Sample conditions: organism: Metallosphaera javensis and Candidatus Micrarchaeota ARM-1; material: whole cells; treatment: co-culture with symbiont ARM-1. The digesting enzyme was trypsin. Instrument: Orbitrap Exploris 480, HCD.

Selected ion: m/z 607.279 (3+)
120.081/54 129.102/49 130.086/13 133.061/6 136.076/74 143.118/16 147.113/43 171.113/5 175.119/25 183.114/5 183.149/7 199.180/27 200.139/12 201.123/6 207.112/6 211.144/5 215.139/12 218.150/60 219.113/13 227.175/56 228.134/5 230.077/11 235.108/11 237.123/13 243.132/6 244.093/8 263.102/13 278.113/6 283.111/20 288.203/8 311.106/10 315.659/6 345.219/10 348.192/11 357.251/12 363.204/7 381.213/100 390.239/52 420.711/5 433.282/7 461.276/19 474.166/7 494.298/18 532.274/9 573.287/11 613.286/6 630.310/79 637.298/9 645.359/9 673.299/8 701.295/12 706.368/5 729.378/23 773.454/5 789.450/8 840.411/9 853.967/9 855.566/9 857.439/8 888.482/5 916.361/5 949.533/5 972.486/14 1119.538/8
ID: M[Oxidation]YYGGIFDQVGGGFHR, near certain
Modified residues: oxidation on M1; Chemical formula: C83H114N22O23S; Calculated monoisotopic mass: 1818.8148 Da; Bond coverage: 8 of 15; Observed mass: 1818.815 Da; Residues the ladder does not order: M1-Y2, G4-I6, F7-D8, G12-H15
Assigned peaks: 120.081 -> imm F; 136.076 -> imm Y; 175.119 -> y1; 228.134 -> int. GGI; 278.113 -> int. YGG; 283.111 -> a2; 311.106 -> b2; 315.659 -> y6++; 420.711 -> y8-NH3++; 474.166 -> b3; 573.287 -> y5; 613.286 -> y6-NH3; 630.310 -> y6; 637.298 -> b6-CH4SO; 673.299 -> a6; 701.295 -> b6; 729.378 -> y7; 840.411 -> y8-NH3; 857.439 -> y8; 1119.538 -> y10